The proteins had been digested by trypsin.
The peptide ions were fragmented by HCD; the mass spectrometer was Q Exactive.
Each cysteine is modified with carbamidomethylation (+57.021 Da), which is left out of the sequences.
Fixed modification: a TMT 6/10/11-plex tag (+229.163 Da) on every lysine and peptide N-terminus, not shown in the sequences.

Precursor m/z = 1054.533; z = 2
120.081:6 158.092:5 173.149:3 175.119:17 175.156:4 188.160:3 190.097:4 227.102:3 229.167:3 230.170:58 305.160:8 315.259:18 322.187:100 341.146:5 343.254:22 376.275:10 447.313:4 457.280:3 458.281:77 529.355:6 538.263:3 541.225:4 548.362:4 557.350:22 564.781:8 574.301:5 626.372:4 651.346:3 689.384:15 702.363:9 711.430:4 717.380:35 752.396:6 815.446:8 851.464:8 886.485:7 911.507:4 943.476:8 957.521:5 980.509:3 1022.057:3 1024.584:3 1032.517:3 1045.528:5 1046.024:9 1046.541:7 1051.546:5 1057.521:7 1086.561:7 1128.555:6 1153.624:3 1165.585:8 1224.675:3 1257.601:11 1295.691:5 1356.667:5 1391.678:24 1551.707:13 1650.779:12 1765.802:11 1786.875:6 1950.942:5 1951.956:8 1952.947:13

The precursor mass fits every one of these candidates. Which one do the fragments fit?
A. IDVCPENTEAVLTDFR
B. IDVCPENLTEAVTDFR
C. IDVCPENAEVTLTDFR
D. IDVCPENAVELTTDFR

Answer: C
The number of matched b and y ions is 17 for A, 16 for B, 23 for C and 20 for D.

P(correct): 99%
Peaks accounted for: {"120.08": "imm. F", "158.09": "y1-NH3", "175.12": "y1", "227.10": "int. PE", "230.17": "tag ion", "305.16": "y2-NH3", "315.26": "a1", "322.19": "y2", "341.15": "int. PEN", "343.25": "b1", "458.28": "b2", "529.36": "a3", "538.26": "y4", "541.23": "int. PENAE", "557.35": "b3", "651.35": "y5", "689.38": "a4", "717.38": "b4", "752.40": "y6", "851.46": "y7", "943.48": "b6", "980.51": "y8", "1045.53": "prec-H2O++", "1046.02": "prec-NH3++", "1051.55": "y9", "1057.52": "b7", "1128.56": "b8", "1165.59": "y10", "1257.60": "b9", "1356.67": "b10", "1391.68": "y12", "1551.71": "y13", "1650.78": "y14", "1765.80": "y15", "1786.88": "b14"}